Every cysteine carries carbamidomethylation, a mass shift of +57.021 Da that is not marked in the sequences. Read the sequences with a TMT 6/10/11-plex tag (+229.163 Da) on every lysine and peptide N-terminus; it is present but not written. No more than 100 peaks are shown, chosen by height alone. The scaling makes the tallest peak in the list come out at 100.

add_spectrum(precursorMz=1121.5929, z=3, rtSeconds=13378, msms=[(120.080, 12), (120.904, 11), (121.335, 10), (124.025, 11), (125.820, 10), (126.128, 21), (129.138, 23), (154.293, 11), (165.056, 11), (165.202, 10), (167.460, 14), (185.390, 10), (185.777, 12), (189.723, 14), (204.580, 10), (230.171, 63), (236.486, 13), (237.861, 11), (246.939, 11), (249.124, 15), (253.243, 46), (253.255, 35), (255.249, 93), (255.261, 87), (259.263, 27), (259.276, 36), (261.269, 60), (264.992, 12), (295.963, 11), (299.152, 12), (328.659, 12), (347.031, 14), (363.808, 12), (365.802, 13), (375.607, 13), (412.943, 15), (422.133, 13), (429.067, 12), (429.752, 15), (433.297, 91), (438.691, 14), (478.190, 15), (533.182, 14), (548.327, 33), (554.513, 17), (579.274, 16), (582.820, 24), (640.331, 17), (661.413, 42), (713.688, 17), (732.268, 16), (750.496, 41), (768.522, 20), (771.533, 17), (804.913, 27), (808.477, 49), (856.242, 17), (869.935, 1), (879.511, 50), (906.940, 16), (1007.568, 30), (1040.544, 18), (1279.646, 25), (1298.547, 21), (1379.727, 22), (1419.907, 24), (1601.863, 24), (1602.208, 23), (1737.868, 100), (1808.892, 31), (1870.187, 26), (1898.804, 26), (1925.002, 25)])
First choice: YKPDSDDLSEEAVTTFVQAFLDGK
Conf.: 99%
Chemical formula: C143[13C]12H239N30[15N]3O49
Theoretical neutral mass: 3361.7538 Da
Precursor error: +0.9 ppm
Share of listed intensity explained: 38%
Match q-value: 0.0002
Identified fragments: 1737.868 = b11+; 433.297 = y2+; 230.171 = whole tag; 879.511 = y6+; 808.477 = y5+; 661.413 = y4+; 750.496 = b2+; 548.327 = y3+; 1808.892 = b12+; 1007.568 = y7+; 804.913 = b10++; 1279.646 = b7+; 582.820 = b6++; 129.138 = reporter; 126.128 = reporter; 640.331 = b7++; 120.080 = imm F

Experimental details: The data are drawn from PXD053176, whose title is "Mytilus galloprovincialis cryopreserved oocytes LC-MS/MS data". Material from Mytilus galloprovincialis was analysed. Conditions of this sample: material: oocytes; multiplexed conditions: seawater control, DMSO 1.5 M, ethylene glycol 1.5 M, each cryoprotectant with flash freezing or monitored slow freezing; fraction: 6. Digestion of the proteins employed trypsin. These spectra were measured on LTQ Orbitrap Elite.